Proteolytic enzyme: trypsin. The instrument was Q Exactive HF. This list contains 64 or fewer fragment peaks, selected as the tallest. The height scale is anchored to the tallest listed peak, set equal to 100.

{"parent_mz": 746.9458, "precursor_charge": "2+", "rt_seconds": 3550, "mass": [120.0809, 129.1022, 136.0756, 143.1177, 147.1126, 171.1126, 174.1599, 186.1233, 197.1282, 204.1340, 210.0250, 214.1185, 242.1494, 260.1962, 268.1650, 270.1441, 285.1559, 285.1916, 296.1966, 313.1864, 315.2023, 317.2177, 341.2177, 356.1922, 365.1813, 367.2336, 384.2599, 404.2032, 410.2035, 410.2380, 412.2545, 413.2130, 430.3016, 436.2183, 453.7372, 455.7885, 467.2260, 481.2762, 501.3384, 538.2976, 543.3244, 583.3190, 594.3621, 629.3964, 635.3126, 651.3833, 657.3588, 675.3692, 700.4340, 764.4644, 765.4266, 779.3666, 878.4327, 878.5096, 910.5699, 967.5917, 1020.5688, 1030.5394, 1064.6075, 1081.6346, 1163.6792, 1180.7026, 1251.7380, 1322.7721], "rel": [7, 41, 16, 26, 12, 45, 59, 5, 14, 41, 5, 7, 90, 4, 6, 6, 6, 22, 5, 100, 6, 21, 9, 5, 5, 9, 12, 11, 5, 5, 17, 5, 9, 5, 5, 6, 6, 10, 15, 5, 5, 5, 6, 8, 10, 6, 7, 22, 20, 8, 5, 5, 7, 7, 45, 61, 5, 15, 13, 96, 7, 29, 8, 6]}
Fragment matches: {"147.1126": "y1", "204.1340": "y2", "317.2177": "y3", "430.3016": "y4", "501.3384": "y5", "629.3964": "y6", "700.4340": "y7", "910.5699": "y9", "455.7885": "y9(2+)", "967.5917": "y10", "1081.6346": "y11", "1180.7026": "y12", "1251.7380": "y13", "1322.7721": "y14", "171.1126": "b2", "242.1494": "b3", "313.1864": "b4", "412.2545": "b5", "583.3190": "b7", "129.1022": "y1-H2O", "186.1233": "y2-H2O", "1064.6075": "y11-NH3", "1163.6792": "y12-NH3", "143.1177": "a2", "285.1916": "a4", "384.2599": "a5", "214.1185": "internal-VN", "268.1650": "internal-GPI", "285.1559": "internal-AVN", "341.2177": "internal-VAAV", "356.1922": "internal-AAVN", "410.2380": "internal-PIAQ", "481.2762": "internal-PIAQA", "594.3621": "internal-PIAQAL"}
Candidate sequences:
* AVAAVNGPIAQALIGK	0.50
* AVAAVNGPIAQAILGK	0.50